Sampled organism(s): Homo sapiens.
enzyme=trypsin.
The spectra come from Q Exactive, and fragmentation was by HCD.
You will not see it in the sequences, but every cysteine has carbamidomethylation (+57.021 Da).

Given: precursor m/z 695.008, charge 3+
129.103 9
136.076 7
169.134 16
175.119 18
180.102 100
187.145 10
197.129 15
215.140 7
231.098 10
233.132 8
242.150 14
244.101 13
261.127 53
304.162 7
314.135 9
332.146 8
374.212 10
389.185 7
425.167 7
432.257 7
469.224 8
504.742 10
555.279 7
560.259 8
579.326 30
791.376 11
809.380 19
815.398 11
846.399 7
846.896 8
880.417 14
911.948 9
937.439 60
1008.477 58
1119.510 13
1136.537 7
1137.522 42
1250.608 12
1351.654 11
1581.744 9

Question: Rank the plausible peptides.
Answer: LM[+15.9949]LQTETIQ[+0.9840]AGADDFKER (near certain, 98%)

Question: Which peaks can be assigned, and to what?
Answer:
| m/z | ion |
|---|---|
| 175.119 | y1 |
| 187.145 | internal TI-CO |
| 197.129 | b2-CH4SO |
| 215.140 | internal TI |
| 231.098 | internal TE |
| 233.132 | a2 |
| 242.150 | internal LQ |
| 261.127 | b2 |
| 304.162 | y2 |
| 314.135 | internal TET-H2O |
| 332.146 | internal TET |
| 374.212 | b3 |
| 389.185 | internal M[+15.9949]LQ |
| 432.257 | y3 |
| 469.224 | y8(2+) |
| 504.742 | y9(2+) |
| 560.259 | y10-H2O(2+) |
| 579.326 | y4 |
| 791.376 | y14(2+) |
| 809.380 | y6 |
| 815.398 | b7-H2O |
| 846.399 | y15-H2O(2+) |
| 846.896 | y15-NH3(2+) |
| 880.417 | y7 |
| 911.948 | y16(2+) |
| 937.439 | y8 |
| 1008.477 | y9 |
| 1119.510 | y10-H2O |
| 1137.522 | y10 |
| 1250.608 | y11 |
| 1351.654 | y12 |
| 1581.744 | y14 |